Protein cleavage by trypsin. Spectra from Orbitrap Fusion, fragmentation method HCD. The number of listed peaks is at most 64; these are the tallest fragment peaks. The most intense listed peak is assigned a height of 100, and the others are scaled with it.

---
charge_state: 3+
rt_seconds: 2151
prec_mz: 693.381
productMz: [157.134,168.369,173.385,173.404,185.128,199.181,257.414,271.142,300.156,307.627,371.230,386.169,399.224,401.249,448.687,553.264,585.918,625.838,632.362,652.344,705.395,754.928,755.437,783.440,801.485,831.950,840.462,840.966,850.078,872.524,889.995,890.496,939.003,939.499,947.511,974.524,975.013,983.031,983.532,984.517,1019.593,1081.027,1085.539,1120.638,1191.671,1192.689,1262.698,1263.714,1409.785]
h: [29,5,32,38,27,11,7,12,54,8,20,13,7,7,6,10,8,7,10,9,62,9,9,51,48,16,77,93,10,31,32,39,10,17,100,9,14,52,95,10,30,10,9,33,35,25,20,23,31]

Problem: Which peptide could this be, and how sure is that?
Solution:
* IADVNGVFAATFAPVKGSSVK: 0.99

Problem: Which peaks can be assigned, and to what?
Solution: 157.134 is a2 | 185.128 is b2 | 271.142 is internal VNG | 300.156 is b3 | 371.230 is a4 | 386.169 is internal DVNG | 399.224 is b4 | 401.249 is y8(2+) | 553.264 is b6-NH3 | 705.395 is y14(2+) | 754.928 is y15(2+) | 755.437 is y15(2+) isotope | 783.440 is y16(2+) | 801.485 is y8 | 831.950 is y17-NH3(2+) | 840.462 is y17(2+) | 840.966 is y17(2+) isotope | 872.524 is y9 | 889.995 is y18(2+) | 890.496 is y18(2+) isotope | 939.003 is y19-NH3(2+) | 939.499 is y19-NH3(2+) isotope | 947.511 is y19(2+) | 974.524 is y20-NH3(2+) | 983.031 is y20(2+) | 983.532 is y20(2+) isotope | 1019.593 is y10 | 1120.638 is y11 | 1191.671 is y12 | 1409.785 is y14

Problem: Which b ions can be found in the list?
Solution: b2, b3 and b4.

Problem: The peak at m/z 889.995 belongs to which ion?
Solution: Assignment for m/z 889.995: y18(2+), i.e. the last 18 residues (VNGVFAATFAPVKGSSVK), charge 2+.